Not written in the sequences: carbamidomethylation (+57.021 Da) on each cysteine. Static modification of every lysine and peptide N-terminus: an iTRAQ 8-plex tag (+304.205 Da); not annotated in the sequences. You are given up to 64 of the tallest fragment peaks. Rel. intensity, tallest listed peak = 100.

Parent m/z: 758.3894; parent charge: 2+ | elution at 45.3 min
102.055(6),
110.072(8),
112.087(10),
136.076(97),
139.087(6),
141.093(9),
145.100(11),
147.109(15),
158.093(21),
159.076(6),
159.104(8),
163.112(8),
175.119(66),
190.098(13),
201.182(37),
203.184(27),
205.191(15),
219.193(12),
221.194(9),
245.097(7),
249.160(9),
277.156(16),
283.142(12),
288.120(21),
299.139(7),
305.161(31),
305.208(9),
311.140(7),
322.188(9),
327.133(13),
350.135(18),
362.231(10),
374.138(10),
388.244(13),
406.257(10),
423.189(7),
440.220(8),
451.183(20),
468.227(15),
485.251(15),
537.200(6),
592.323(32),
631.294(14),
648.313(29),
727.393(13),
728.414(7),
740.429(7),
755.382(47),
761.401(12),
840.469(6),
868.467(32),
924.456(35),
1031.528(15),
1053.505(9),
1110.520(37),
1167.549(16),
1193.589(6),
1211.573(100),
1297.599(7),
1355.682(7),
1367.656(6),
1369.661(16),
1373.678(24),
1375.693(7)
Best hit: TGEYIYYFR
Match confidence: 0.99
Runners-up: -
Calculated mass: 1514.7712 Da
Explained peaks:
102.055(6) [immonium E],
110.072(8) [n/a],
112.087(10) [immonium R-NH3],
136.076(97) [immonium Y],
139.087(6) [n/a],
141.093(9) [n/a],
145.100(11) [n/a],
147.109(15) [n/a],
158.093(21) [y1-NH3],
159.076(6) [n/a],
159.104(8) [n/a],
163.112(8) [n/a],
175.119(66) [y1],
190.098(13) [n/a],
201.182(37) [n/a],
203.184(27) [n/a],
205.191(15) [n/a],
219.193(12) [n/a],
221.194(9) [n/a],
245.097(7) [n/a],
249.160(9) [internal YI-CO],
277.156(16) [internal YI],
283.142(12) [internal YF-CO],
288.120(21) [n/a],
299.139(7) [internal YY-CO],
305.161(31) [y2-NH3],
305.208(9) [n/a],
311.140(7) [internal YF],
322.188(9) [y2],
327.133(13) [internal YY],
350.135(18) [internal GEY],
362.231(10) [n/a],
374.138(10) [n/a],
388.244(13) [n/a],
406.257(10) [b1],
423.189(7) [n/a],
440.220(8) [internal YIY],
451.183(20) [n/a],
468.227(15) [y3-NH3],
485.251(15) [y3],
537.200(6) [n/a],
592.323(32) [b3],
631.294(14) [y4-NH3],
648.313(29) [y4],
727.393(13) [a4],
728.414(7) [n/a],
740.429(7) [n/a],
755.382(47) [b4],
761.401(12) [y5],
840.469(6) [a5],
868.467(32) [b5],
924.456(35) [y6],
1031.528(15) [b6],
1053.505(9) [y7],
1110.520(37) [y8],
1167.549(16) [n/a],
1193.589(6) [n/a],
1211.573(100) [n/a],
1297.599(7) [n/a],
1355.682(7) [n/a],
1367.656(6) [n/a],
1369.661(16) [n/a],
1373.678(24) [n/a],
1375.693(7) [n/a]

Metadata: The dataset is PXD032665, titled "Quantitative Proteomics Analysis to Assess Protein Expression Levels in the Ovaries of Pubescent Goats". Sample species: Capra hircus. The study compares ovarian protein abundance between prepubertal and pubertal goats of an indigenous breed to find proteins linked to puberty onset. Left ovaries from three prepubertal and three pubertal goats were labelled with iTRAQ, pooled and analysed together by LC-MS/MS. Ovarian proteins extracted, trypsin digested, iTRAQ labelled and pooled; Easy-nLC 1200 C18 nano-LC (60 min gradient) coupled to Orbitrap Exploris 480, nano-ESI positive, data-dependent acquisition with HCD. Recorded for this sample: strain: Anhui white goat; material: ovary; itraq mix: prepubertal and pubertal ovaries. The protease here was trypsin.